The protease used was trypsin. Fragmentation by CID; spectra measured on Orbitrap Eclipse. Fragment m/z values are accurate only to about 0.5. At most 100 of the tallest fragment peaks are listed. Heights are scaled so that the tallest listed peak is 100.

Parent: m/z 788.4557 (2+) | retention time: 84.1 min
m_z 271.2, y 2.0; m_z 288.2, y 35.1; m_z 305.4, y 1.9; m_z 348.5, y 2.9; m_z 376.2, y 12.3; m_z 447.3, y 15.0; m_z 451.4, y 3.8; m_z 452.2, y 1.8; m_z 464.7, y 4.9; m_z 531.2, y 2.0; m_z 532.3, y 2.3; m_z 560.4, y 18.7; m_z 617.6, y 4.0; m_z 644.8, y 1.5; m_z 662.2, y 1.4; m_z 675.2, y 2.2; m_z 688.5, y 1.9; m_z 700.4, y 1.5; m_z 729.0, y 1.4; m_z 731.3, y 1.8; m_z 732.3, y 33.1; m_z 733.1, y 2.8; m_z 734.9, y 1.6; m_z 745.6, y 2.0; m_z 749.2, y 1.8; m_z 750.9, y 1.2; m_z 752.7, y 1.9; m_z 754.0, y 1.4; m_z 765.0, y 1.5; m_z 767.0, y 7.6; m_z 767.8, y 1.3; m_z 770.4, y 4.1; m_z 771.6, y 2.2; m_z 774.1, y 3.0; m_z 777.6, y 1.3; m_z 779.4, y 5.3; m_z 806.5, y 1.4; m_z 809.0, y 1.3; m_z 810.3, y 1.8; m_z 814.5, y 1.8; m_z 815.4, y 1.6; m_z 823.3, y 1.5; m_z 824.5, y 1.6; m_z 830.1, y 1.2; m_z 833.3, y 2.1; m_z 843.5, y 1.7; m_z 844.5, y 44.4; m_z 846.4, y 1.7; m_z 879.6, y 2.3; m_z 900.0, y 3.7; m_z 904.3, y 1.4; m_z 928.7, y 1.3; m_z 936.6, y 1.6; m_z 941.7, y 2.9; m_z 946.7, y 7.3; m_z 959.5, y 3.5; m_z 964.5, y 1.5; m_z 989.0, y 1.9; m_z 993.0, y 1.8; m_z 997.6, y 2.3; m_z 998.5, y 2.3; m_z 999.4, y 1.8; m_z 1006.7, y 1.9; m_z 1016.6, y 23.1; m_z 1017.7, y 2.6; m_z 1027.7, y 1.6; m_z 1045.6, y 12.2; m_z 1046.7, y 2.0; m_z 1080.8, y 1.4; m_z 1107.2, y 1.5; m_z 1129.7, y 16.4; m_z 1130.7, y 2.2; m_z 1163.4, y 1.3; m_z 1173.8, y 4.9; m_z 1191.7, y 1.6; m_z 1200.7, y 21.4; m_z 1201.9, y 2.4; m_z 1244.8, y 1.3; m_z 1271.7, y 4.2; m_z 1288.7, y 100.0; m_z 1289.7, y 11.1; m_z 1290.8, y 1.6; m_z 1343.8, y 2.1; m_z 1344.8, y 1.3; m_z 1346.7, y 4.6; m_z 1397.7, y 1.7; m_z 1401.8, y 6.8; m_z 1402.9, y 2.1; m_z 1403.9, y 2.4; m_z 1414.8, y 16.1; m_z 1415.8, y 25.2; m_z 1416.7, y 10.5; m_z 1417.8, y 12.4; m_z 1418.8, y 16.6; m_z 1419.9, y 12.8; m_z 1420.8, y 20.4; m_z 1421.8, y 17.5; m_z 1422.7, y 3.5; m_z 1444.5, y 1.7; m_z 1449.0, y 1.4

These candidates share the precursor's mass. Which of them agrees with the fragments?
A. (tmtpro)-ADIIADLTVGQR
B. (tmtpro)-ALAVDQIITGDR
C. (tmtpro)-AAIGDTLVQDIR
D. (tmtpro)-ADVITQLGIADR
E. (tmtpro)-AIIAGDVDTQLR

C. Series b and y, matched ions: 5 for A, 6 for B, 18 for C, 6 for D and 8 for E.

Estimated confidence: 99%
What each peak is: 271.2 y2-NH3+, 288.2 y2+, 376.2 b1+, 447.3 b2+, 531.2 y4+, 532.3 a3+, 560.4 b3+, 617.6 b4+, 732.3 b5+, 779.4 parent-H2O++, 844.5 y7+, 946.7 b7+, 959.5 y8+, 998.5 y9-H2O+, 999.4 y9-H2O+ isotope, 1016.6 y9+, 1045.6 b8+, 1046.7 b8+ isotope, 1129.7 y10+, 1130.7 y10+ isotope, 1173.8 b9+, 1200.7 y11+, 1201.9 y11+ isotope, 1271.7 b10-NH3+, 1288.7 b10+, 1289.7 b10+ isotope, 1401.8 b11+, 1402.9 b11+ isotope